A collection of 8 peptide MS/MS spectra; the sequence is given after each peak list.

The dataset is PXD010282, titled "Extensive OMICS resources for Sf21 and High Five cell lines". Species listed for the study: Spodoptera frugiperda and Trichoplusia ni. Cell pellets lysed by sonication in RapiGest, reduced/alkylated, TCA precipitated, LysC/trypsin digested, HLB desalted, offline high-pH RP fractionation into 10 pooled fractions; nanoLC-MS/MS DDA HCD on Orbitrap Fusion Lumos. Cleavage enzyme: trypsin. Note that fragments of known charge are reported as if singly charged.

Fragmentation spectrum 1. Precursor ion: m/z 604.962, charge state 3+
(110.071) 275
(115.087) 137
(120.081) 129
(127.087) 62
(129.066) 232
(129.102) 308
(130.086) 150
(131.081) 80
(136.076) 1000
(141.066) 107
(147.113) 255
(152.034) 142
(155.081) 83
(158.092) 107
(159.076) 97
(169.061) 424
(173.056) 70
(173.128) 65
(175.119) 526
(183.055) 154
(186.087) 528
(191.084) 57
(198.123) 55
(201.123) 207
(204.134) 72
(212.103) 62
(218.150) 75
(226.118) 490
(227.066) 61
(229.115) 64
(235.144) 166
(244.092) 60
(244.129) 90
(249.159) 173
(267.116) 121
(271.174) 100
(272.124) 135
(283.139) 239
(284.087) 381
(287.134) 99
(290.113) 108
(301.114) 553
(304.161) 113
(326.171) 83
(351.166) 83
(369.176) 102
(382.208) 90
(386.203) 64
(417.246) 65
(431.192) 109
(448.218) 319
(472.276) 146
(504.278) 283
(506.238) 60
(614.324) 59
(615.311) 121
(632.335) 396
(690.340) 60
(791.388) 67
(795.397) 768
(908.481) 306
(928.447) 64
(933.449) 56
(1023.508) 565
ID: DGVISDVAQHTSQAEGAK, probability 90%
Chemical formula: C74H121N23O30
Theoretical neutral mass: 1811.8650 Da
Bonds covered: 7 of 17
Measured neutral mass: 1811.864 Da
Order not shown by the fragments: D1-G2, I4-Q9, S12-G16
Explained peaks:
  110.07 imm(H)
  129.10 y(1)-H2O
  130.09 y(1)-NH3
  147.11 y(1)
  173.06 b(2)
  201.12 y(2)-NH3
  218.15 y(2)
  244.13 a(3)
  272.12 b(3)
  386.20 y(4)-H2O
  690.34 y(7)
  791.39 y(8)
  928.45 y(9)

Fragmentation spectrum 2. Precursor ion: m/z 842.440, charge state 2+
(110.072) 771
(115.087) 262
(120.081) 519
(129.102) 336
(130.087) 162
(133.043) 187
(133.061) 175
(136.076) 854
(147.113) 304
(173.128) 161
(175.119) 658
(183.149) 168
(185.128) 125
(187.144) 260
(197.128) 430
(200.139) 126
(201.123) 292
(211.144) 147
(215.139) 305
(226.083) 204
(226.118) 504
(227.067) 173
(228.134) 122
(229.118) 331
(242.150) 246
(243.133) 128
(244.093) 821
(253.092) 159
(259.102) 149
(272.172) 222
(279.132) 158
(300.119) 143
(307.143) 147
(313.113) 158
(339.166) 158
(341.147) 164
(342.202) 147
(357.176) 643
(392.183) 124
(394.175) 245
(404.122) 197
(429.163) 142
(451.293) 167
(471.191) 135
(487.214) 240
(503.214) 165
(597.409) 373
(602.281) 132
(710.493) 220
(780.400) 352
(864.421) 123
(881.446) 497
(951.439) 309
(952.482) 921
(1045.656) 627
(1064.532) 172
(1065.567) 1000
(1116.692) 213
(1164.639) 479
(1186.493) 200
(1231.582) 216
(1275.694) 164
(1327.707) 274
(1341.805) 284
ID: QDLYVLATGYSGQLR, probability 99%
Chemical formula: C75H118N20O24
Theoretical neutral mass: 1682.8628 Da
Bonds covered: 8 of 14
Measured neutral mass: 1682.865 Da
Order not shown by the fragments: Q1-D2, G9-L14
Explained peaks:
  136.08 imm(Y)
  175.12 y(1)
  226.08 b(2)-H2O
  227.07 b(2)-NH3
  244.09 b(2)
  339.17 b(3)-H2O
  357.18 b(3)
  392.18 internal-DLY
  503.21 b(4)-NH3
  602.28 b(5)-NH3
  780.40 y(7)
  864.42 y(8)-NH3
  881.45 y(8)
  952.48 y(9)
  1065.57 y(10)
  1164.64 y(11)
  1327.71 y(12)

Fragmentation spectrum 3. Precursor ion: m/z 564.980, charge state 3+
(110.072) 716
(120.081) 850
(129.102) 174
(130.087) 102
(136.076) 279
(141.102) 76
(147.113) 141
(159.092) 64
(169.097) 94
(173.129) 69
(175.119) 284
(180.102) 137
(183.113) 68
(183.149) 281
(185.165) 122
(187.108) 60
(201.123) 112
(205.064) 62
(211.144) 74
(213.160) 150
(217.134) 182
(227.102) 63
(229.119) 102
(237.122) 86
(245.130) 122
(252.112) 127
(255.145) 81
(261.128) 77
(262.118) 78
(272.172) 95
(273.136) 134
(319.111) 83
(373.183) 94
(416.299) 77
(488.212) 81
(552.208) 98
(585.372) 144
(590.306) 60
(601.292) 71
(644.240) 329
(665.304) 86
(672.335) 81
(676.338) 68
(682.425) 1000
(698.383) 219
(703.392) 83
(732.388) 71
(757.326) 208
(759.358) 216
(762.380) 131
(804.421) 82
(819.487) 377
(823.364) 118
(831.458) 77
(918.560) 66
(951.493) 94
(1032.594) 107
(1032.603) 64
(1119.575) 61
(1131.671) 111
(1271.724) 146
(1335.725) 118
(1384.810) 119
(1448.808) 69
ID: FPLGM[Oxidation]VNVHPSLLPR, probability 99%
Chemical formula: C78H125N21O19S
Theoretical neutral mass: 1691.9181 Da
Bonds covered: 10 of 14
Measured neutral mass: 1691.918 Da
Order not shown by the fragments: F1-P2, G4-M5, S11-L13
Explained peaks:
  110.07 imm(H)
  120.08 imm(F)
  173.13 internal-SL-CO
  175.12 y(1)
  183.11 internal-SL-H2O
  183.15 internal-PL-CO
  201.12 internal-SL
  205.06 internal-GM[Oxidation]
  211.14 internal-PL
  217.13 a(2)
  245.13 b(2)
  255.15 y(2)-NH3
  272.17 y(2)
  585.37 y(5)
  682.43 y(6)
  819.49 y(7)
  918.56 y(8)
  1032.59 y(9)
  1131.67 y(10)
  1271.72 y(12)-CH4SO
  1335.73 y(12)
  1384.81 y(13)-CH4SO
  1448.81 y(13)

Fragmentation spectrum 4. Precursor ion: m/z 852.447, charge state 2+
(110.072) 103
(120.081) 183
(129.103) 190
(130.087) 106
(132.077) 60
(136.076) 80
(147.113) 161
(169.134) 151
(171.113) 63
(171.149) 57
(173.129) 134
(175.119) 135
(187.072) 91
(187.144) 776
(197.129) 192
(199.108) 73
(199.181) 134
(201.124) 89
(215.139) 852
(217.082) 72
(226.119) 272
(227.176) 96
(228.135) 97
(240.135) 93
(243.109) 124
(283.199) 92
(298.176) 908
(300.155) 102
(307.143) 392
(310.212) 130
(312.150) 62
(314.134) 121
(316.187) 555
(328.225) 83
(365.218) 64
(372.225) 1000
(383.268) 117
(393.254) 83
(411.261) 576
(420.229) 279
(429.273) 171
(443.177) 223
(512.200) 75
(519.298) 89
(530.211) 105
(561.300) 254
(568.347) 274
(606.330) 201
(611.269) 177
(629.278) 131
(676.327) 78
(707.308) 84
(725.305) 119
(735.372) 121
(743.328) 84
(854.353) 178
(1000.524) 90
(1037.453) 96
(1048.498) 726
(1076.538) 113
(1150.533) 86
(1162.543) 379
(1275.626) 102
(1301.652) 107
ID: TLTLINPTDESVIC[Carbamidomethyl]K, probability 99%
Chemical formula: C73H126N18O26S
Theoretical neutral mass: 1702.8811 Da
Bonds covered: 11 of 14
Measured neutral mass: 1702.879 Da
Order not shown by the fragments: T1-L2, P7-D9
Explained peaks:
  129.10 y(1)-H2O
  130.09 y(1)-NH3
  147.11 y(1)
  171.11 internal-PT-CO
  187.14 a(2)
  197.13 b(2)-H2O
  199.11 internal-PT
  199.18 internal-LI-CO
  215.14 b(2)
  217.08 internal-TD
  227.18 internal-LI
  228.14 internal-IN
  298.18 b(3)-H2O
  307.14 y(2)
  310.21 internal-LTL-H2O
  314.13 internal-PTD
  316.19 b(3)
  328.23 internal-LTL
  411.26 b(4)-H2O
  420.23 y(3)
  429.27 b(4)
  443.18 internal-PTDE
  519.30 y(4)
  530.21 internal-PTDES
  606.33 y(5)
  629.28 internal-PTDESV
  735.37 y(6)
  1048.50 y(9)
  1162.54 y(10)
  1275.63 y(11)

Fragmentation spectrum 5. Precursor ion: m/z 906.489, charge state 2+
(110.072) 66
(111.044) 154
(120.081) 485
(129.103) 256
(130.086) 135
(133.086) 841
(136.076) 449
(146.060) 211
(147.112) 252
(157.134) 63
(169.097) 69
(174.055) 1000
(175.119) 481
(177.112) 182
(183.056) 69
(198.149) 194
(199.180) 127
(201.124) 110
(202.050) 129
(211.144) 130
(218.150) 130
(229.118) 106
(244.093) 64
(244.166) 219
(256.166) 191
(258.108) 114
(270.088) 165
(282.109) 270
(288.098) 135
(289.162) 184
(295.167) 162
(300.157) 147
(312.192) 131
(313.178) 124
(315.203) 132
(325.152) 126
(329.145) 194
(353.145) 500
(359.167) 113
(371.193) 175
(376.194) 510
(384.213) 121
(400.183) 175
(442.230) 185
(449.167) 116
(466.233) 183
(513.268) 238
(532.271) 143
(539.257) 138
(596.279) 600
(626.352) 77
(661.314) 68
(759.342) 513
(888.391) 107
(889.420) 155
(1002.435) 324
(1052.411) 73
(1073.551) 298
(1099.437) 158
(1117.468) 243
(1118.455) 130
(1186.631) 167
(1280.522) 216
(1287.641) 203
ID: AAIADAIIALVEENAEAK, probability 99%
Chemical formula: C79H134N20O28
Theoretical neutral mass: 1810.9676 Da
Bonds covered: 10 of 17
Measured neutral mass: 1810.963 Da
Order not shown by the fragments: A1-I3, A4-D5, A9-L10, V11-E12, N14-E16
Explained peaks:
  129.10 y(1)-H2O
  130.09 y(1)-NH3
  147.11 y(1)
  201.12 y(2)-NH3
  218.15 y(2)
  256.17 b(3)
  442.23 b(5)
  513.27 b(6)
  532.27 y(5)
  626.35 b(7)
  661.31 y(6)
  889.42 y(8)
  1073.55 y(10)
  1186.63 y(11)

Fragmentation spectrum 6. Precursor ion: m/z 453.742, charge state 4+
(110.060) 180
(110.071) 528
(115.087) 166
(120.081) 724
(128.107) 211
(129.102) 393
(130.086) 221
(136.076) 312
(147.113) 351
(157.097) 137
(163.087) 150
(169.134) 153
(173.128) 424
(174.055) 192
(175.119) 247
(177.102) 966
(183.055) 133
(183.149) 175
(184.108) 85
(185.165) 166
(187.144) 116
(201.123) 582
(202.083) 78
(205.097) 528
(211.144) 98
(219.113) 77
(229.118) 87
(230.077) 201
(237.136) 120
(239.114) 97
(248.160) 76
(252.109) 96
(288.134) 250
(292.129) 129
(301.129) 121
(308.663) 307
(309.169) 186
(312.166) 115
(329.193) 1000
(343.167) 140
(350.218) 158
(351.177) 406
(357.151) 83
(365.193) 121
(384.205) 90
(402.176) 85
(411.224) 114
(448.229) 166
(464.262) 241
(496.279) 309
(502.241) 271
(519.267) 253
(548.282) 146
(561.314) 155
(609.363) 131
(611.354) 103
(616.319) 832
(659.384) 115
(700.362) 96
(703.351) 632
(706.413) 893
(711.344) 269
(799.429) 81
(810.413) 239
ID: VNHIPVNDIVYHTYK, probability 99%
Chemical formula: C84H126N22O23
Theoretical neutral mass: 1810.9366 Da
Bonds covered: 8 of 14
Measured neutral mass: 1810.939 Da
Order not shown by the fragments: V1-H3, V6-I9, T13-Y14
Explained peaks:
  110.07 imm(H)
  129.10 y(1)-H2O
  130.09 y(1)-NH3
  136.08 imm(Y)
  147.11 y(1)
  351.18 b(3)
  411.22 y(3)
  464.26 b(4)
  548.28 y(4)
  561.31 b(5)
  711.34 y(5)
  810.41 y(6)

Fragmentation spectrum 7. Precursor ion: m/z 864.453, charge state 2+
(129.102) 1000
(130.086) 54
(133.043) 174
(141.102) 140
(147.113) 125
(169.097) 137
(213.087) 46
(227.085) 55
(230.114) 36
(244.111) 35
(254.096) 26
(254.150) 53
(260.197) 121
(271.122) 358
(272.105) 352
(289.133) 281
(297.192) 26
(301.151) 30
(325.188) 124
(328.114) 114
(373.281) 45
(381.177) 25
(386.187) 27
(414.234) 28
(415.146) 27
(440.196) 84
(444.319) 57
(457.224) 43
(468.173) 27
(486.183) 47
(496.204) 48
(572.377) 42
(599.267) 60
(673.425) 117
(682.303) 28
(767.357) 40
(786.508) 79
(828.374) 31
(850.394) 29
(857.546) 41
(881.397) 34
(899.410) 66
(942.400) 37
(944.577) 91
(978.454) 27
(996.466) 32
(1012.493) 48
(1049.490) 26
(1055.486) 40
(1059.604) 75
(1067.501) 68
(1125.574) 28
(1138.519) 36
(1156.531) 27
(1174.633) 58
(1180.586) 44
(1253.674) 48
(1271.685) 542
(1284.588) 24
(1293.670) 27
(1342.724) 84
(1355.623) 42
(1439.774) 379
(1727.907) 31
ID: C[Carbamidomethyl]KPAPDDSALTQALLK, probability 99%
Chemical formula: C74H126N20O25S
Theoretical neutral mass: 1726.8924 Da
Bonds covered: 14 of 15
Measured neutral mass: 1726.891 Da
Order not shown by the fragments: C1-K2
Explained peaks:
  129.10 y(1)-H2O
  130.09 y(1)-NH3
  133.04 a(1)
  141.10 internal-PA-CO
  147.11 y(1)
  169.10 internal-PA
  213.09 internal-PD
  230.11 internal-TQ
  260.20 y(2)
  271.12 b(2)-H2O
  272.11 b(2)-NH3
  289.13 b(2)
  297.19 internal-KPA
  301.15 internal-TQA
  328.11 internal-PDD
  373.28 y(3)
  381.18 internal-PAPD
  386.19 b(3)
  414.23 internal-ALTQ
  415.15 internal-PDDS
  440.20 b(4)-NH3
  444.32 y(4)
  457.22 b(4)
  486.18 internal-PDDSA
  496.20 internal-PAPDD
  572.38 y(5)
  599.27 internal-PDDSAL
  673.43 y(6)
  786.51 y(7)
  857.55 y(8)
  942.40 b(9)
  944.58 y(9)
  1055.49 b(10)
  1059.60 y(10)
  1138.52 b(11)-H2O
  1156.53 b(11)
  1174.63 y(11)
  1253.67 y(12)-H2O
  1271.69 y(12)
  1284.59 b(12)
  1342.72 y(13)
  1355.62 b(13)
  1439.77 y(14)
  1727.91 precursor

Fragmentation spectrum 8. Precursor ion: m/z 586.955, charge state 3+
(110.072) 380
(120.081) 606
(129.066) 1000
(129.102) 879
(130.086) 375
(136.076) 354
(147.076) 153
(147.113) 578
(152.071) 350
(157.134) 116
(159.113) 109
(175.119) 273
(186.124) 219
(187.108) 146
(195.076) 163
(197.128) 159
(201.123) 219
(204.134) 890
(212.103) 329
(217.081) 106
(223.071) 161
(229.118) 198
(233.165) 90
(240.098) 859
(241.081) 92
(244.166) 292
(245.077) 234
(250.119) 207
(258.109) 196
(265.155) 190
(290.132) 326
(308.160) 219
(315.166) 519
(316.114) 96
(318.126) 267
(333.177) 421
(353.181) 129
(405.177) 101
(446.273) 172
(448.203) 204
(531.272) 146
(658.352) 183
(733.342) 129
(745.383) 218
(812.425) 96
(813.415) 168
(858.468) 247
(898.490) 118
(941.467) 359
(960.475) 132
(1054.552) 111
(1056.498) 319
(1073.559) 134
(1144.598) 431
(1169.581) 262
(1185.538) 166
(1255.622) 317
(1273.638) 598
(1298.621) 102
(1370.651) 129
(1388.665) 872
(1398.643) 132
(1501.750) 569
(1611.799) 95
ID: EQLDEALRDLQDEGK, probability 99%
Chemical formula: C72H119N21O30
Theoretical neutral mass: 1757.8432 Da
Bonds covered: 10 of 14
Measured neutral mass: 1757.843 Da
Order not shown by the fragments: E1-Q2, R8-Q11
Explained peaks:
  129.10 y(1)-H2O
  130.09 y(1)-NH3
  147.11 y(1)
  186.12 y(2)-H2O
  187.11 y(2)-NH3
  201.12 internal-LD-CO
  204.13 y(2)
  217.08 internal-DE-CO
  229.12 internal-LD
  240.10 b(2)-H2O
  241.08 b(2)-NH3
  245.08 internal-DE
  258.11 b(2)
  315.17 y(3)-H2O
  316.11 internal-DEA
  333.18 y(3)
  353.18 b(3)-H2O
  448.20 y(4)
  960.48 y(8)
  1073.56 y(9)
  1144.60 y(10)
  1255.62 y(11)-H2O
  1273.64 y(11)
  1370.65 y(12)-H2O
  1388.67 y(12)
  1501.75 y(13)
  1611.80 y(14)-H2O